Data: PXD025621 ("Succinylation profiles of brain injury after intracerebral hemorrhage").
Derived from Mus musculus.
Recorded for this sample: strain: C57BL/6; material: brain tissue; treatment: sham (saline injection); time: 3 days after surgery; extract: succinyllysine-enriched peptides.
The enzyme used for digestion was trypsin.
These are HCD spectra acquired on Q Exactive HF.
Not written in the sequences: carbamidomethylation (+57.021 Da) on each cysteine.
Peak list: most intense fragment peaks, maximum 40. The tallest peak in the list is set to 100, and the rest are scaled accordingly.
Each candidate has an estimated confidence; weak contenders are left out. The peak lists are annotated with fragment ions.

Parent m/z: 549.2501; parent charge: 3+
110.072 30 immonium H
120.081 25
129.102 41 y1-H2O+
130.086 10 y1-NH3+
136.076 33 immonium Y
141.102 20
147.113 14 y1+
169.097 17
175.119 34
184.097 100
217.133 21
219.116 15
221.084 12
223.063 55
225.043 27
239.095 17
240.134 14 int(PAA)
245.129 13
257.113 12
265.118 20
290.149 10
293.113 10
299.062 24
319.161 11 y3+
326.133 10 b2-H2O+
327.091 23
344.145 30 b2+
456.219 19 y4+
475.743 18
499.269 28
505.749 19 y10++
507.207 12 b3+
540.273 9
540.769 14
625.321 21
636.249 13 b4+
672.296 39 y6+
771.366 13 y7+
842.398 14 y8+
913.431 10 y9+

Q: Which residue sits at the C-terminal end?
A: Lysine, i.e. K.

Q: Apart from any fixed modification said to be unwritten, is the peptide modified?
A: Yes. On the peptide: succinylation on K2.

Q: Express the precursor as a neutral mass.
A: The calculation (m/z − 1.00728) × 3 returns 1644.728 Da.

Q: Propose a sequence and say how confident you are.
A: DK[+100.0160]YEPAAVSEHGDK
Confidence: 0.99

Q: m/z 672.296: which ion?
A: m/z 672.296 is labelled y6+, which refers to the last 6 residues (SEHGDK), charge 1+.

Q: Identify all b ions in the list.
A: b2, b3 and b4.

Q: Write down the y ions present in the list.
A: y1, y3, y4, y6, y7, y8, y9 and y10.